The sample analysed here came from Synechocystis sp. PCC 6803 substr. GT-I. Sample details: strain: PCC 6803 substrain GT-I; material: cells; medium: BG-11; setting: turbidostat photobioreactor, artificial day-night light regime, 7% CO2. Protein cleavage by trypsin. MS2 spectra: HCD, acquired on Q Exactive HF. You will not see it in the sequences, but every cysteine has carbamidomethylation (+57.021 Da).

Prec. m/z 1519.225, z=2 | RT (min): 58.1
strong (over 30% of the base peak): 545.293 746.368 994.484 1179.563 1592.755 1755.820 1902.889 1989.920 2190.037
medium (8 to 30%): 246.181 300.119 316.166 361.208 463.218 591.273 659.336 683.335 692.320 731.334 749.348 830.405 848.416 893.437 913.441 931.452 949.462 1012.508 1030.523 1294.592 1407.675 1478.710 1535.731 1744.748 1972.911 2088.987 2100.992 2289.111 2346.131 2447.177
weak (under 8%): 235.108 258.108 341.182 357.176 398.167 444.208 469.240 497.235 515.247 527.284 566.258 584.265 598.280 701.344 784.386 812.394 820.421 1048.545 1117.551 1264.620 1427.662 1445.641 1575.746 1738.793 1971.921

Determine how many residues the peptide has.
A total of 29 residues.

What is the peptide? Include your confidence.
FSVEQTGVTVSFYGGALDGQTFSNPSDVK (near certain, 99%)

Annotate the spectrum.
235.108 = b2; 246.181 = y2; 258.108 = int(EQ); 300.119 = int(PSD); 316.166 = b3-H2O; 357.176 = int(VEQ); 361.208 = y3; 444.208 = int(SVEQ); 463.218 = b4; 527.284 = y5-H2O; 545.293 = y5; 591.273 = b5; 659.336 = y6; 692.320 = b6; 731.334 = b7-H2O; 746.368 = y7; 749.348 = b7; 820.421 = a8; 830.405 = b8-H2O; 848.416 = b8; 893.437 = y8; 931.452 = b9-H2O; 949.462 = b9; 994.484 = y9; 1030.523 = b10-H2O; 1117.551 = b11-H2O; 1179.563 = y11; 1264.620 = b12-H2O; 1294.592 = y12; 1407.675 = y13; 1478.710 = y14; 1535.731 = y15; 1592.755 = y16; 1738.793 = y17-NH3; 1755.820 = y17; 1902.889 = y18; 1971.921 = y19-H2O; 1972.911 = y19-H2O 13C; 1989.920 = y19; 2088.987 = y20; 2190.037 = y21; 2289.111 = y22; 2346.131 = y23; 2447.177 = y24